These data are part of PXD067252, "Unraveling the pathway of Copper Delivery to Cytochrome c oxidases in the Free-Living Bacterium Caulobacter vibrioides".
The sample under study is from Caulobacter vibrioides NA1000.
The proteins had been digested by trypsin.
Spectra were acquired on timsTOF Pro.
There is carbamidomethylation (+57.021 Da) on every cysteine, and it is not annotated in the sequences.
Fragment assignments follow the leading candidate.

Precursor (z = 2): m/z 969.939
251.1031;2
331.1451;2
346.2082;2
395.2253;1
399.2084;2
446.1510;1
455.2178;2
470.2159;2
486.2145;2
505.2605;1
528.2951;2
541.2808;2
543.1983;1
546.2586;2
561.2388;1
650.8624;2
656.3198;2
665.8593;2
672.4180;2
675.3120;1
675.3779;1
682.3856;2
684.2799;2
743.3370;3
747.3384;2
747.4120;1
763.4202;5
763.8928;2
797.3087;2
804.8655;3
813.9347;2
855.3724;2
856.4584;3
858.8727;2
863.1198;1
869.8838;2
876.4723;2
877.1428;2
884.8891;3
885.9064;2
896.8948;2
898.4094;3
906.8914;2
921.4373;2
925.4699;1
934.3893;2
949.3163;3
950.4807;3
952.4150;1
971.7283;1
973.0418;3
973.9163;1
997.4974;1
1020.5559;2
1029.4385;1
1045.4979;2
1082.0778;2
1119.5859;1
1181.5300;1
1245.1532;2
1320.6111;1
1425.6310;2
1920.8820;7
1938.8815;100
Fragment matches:
331.15 b3
561.24 b5
656.32 b6-H2O
743.34 b7-H2O
747.34 y6
804.87 y13++
884.89 y14++
896.89 b15++
898.41 b8
1045.50 b9
1320.61 b11
1938.88 p
Call: VACETLSHFFQDYHGK, probability 0.90
Mods: only the fixed ones | Molecular formula: C87H123N23O26S | Monoisotopic mass: 1937.8730 Da | Bond coverage: 8 of 15 | Taxon: Caulobacter vibrioides | Order not fixed by the main ion series: V1-A2, E4-T5, L6-H8, D12-G15